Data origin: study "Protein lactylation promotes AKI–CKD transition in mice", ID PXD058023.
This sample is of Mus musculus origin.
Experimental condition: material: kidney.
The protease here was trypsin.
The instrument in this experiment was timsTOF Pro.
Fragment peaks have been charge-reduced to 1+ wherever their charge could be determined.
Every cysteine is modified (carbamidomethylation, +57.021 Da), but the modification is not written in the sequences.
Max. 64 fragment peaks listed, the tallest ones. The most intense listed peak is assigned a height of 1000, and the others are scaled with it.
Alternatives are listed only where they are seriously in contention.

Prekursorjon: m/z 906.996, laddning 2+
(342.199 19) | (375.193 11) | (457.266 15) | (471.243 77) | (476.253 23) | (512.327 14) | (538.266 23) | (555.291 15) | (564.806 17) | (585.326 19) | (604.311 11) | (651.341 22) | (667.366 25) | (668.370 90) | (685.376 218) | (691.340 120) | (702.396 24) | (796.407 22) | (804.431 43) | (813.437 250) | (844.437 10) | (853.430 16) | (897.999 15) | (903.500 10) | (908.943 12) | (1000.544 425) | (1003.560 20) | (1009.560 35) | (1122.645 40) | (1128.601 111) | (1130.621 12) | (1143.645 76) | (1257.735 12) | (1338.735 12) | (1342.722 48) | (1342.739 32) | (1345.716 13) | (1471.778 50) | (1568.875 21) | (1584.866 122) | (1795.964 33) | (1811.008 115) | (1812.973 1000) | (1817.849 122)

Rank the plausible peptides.
EVLEK[hydroxyisobutyryl]QPVLSQTEAR [90%]

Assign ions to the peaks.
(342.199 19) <b3> | (375.193 11) <y3> | (457.266 15) <internal LEK[hydroxyisobutyryl]> | (471.243 77) <b4> | (476.253 23) <y4> | (512.327 14) <?> | (538.266 23) <?> | (555.291 15) <?> | (564.806 17) <y10(2+)> | (585.326 19) <internal LEK[hydroxyisobutyryl]Q> | (604.311 11) <y5> | (651.341 22) <?> | (667.366 25) <b5-H2O> | (668.370 90) <?> | (685.376 218) <b5> | (691.340 120) <y6> | (702.396 24) <?> | (796.407 22) <b6-NH3> | (804.431 43) <y7> | (813.437 250) <b6> | (844.437 10) <?> | (853.430 16) <?> | (897.999 15) <precursor-H2O(2+)> | (903.500 10) <y8> | (908.943 12) <?> | (1000.544 425) <y9> | (1003.560 20) <?> | (1009.560 35) <b8> | (1122.645 40) <b9> | (1128.601 111) <y10> | (1130.621 12) <?> | (1143.645 76) <?> | (1257.735 12) <?> | (1338.735 12) <?> | (1342.722 48) <?> | (1342.739 32) <y11> | (1345.716 13) <?> | (1471.778 50) <y12> | (1568.875 21) <?> | (1584.866 122) <y13> | (1795.964 33) <?> | (1811.008 115) <?> | (1812.973 1000) <precursor> | (1817.849 122) <?>

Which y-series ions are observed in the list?
y3, y4, y5, y6, y7, y8, y9, y10, y11, y12 and y13.

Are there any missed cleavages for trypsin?
None present.

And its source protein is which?
Proteasome subunit beta type-4 (Psmb4, P99026), residues 197 to 211.